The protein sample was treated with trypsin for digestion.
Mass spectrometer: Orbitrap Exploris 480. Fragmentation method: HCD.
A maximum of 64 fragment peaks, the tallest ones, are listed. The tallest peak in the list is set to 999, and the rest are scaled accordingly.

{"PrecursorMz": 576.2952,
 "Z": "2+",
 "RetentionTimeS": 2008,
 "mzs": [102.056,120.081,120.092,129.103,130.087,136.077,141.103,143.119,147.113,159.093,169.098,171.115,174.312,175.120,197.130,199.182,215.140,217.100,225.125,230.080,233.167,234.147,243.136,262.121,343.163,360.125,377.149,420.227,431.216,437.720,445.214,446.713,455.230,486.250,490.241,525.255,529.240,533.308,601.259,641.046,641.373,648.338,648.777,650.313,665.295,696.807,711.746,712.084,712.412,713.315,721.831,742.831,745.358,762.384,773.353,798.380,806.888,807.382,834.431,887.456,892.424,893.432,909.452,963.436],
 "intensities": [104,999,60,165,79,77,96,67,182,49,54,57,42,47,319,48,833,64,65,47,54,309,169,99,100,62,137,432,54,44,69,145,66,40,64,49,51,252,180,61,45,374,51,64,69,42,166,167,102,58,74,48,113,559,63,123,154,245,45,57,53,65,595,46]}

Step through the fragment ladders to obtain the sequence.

Precursor neutral mass is 1150.576 Da (m/z 576.2952, charge state 2+).

We read the y series from the C-terminus, starting from water plus a proton (19.018):
y1 147.113: +128.095 = K
y2 234.147: +87.034 = S
y3 420.227: +186.080 = W
y4 533.308: +113.081 = L/I
y5 648.338: +115.030 = D
y6 762.384: +114.046 = N
y7 909.452: +147.068 = F
Delta mass, final y ion to intact peptide (MH+): 242.13 = possibly E + L/I, or K + N

So far the sequence reads (242.13 Da)FNDLWSK, with masses in place of the unread parts. Mass does not tell L from I, so L stands for either.

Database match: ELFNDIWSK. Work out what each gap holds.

The gap of 242.13 is EL, calculated 242.127.
Whole peptide: calculated 1150.566 Da, measured 1150.576.

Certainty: 0.99
Annotation: a1 (102.056), F immonium (120.081), y1-H2O (129.103), y1-NH3 (130.087), y1 (147.113), W immonium (159.093), a2 (215.140), b2-H2O (225.125), int(ND) (230.080), y2 (234.147), b2 (243.136), int(FN) (262.121), int(NDI) (343.163), int(FND) (377.149), y3 (420.227), y7-NH3²⁺ (446.713), y7²⁺ (455.230), int(NDIW) (529.240), y4 (533.308), b5-H2O (601.259), y5 (648.338), y6-NH3 (745.358), y6 (762.384), y7-NH3 (892.424), y7 (909.452)